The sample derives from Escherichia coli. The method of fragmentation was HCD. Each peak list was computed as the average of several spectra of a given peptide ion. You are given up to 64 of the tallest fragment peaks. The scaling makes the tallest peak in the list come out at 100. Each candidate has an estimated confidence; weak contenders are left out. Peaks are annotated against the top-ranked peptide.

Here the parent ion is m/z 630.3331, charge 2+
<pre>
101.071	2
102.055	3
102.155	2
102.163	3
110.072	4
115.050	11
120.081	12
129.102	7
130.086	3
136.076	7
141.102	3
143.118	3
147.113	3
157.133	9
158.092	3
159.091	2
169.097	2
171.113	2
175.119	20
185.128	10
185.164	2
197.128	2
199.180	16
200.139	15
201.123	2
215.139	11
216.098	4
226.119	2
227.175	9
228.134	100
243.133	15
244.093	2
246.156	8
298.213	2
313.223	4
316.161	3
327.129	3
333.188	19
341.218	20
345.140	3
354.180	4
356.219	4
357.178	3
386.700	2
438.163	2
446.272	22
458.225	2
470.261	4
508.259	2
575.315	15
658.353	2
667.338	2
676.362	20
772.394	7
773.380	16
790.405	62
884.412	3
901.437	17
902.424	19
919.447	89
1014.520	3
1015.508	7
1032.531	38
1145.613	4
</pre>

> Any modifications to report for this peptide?
Yes - carbamylation on the N-terminus.

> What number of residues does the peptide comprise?
Residues: 11.

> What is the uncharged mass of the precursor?
The calculation (m/z − 1.00728) × 2 returns 1258.652 Da.

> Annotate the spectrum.
y1 +R: 175.119
y2 +A: 246.156
y3 +S: 333.188
y4 +L: 446.272
y5 +E: 575.315
y6 +T: 676.362
y7 +N: 790.405
y8 +E: 919.447
y9 +L: 1032.531
y10 +L: 1145.613
b1 +[Carbamyl]-A: 115.050
b2 +L: 228.134
b3 +L: 341.218
b4 +E: 470.261
y1-NH3: 158.092
y3-NH3: 316.161
y6-H2O: 658.353
y7-H2O: 772.394
y7-NH3: 773.380
y7-H2O^2+: 386.700
y8-H2O: 901.437
y8-NH3: 902.424
y9-NH3: 1015.508
y9-NH3^2+: 508.259
b6-H2O: 667.338
a2: 200.139
a3: 313.223
internal LL-CO: 199.180
internal LS: 201.123
internal LE-CO: 215.139
internal NT: 216.098
internal LL: 227.175
internal LE: 243.133
internal EN: 244.093
internal ENT-H2O: 327.129
internal ENT: 345.140
internal LLE: 356.219
internal LEN: 357.178
internal LENT: 458.225
immonium E: 102.055

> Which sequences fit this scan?
[Carbamyl]-ALLENTELSAR (almost certain, 99%)

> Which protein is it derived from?
ATP-dependent protease subunit HslV (hslV, P0A7B8), residues 136 to 146.

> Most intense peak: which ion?
m/z 228.134: b2, the first 2 residues (AL), charge 1+.

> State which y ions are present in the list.
y1, y2, y3, y4, y5, y6, y7, y8, y9 and y10.